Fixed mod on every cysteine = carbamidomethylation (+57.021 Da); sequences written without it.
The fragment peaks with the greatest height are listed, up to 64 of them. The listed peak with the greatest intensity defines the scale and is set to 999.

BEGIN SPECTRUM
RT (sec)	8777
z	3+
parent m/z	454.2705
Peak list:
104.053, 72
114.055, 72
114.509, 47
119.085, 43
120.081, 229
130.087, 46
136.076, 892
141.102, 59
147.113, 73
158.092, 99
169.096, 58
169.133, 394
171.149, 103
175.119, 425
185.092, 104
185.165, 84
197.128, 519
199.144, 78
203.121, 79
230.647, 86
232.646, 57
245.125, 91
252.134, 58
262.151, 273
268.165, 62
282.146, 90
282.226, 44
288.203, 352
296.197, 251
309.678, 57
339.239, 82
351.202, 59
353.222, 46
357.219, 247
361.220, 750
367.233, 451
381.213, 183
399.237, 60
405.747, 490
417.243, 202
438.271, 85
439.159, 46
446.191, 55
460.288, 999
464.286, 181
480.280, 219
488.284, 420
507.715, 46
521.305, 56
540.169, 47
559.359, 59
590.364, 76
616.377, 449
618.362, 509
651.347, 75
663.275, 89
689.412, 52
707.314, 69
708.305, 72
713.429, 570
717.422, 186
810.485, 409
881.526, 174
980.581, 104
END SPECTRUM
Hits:
* [Acetyl]-AAPVVAPPGVVVSR	99%
Formula: C62H105N17O17 | Calculated monoisotopic mass: 1359.7874 Da | Explained intensity: 65% | Protein match: Translation initiation factor eIF2B subunit epsilon (EIF2B5, Q13144) | Stretches of unproven order: none
Explained peaks:
175.119 y1
262.151 y2
361.220 y3
460.288 y4
230.647 y4(2+)
559.359 y5
616.377 y6
713.429 y7
357.219 y7(2+)
810.485 y8
405.747 y8(2+)
881.526 y9
980.581 y10
114.055 b1
185.092 b2
282.146 b3
381.213 b4
480.280 b5
158.092 y1-17
245.125 y2-17
141.102 internal AP-28
169.096 internal AP
169.133 internal PV-28
171.149 internal VV-28
197.128 internal PV
199.144 internal VV
252.134 internal PPG
268.165 internal APV
296.197 internal PVV
351.202 internal PPGV
367.233 internal APVV
464.286 internal PVVAP

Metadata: The biological material was derived from Homo sapiens. enzyme=trypsin. Fragmentation was carried out by HCD.